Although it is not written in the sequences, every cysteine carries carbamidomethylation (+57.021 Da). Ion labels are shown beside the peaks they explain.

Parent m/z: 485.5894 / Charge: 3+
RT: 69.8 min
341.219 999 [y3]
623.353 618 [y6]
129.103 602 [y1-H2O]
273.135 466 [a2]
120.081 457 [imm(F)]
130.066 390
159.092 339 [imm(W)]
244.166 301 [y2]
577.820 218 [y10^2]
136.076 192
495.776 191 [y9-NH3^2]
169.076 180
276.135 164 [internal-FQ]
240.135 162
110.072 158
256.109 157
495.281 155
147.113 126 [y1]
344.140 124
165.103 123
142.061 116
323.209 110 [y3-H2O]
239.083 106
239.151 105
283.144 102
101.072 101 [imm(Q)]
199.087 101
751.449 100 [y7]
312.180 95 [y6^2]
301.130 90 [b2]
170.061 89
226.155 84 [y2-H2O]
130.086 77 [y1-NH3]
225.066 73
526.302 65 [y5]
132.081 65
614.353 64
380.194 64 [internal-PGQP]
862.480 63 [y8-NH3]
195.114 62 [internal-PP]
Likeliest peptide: NWFQQKPGQPPK - firm
Matched intensity: 69% | Measured neutral mass: 1453.746 Da | Residues the ladder does not order: N1-W2, F3-Q5, G8-Q9

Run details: Protein cleavage by trypsin. Fragment spectra were generated by HCD and measured on Q Exactive HF.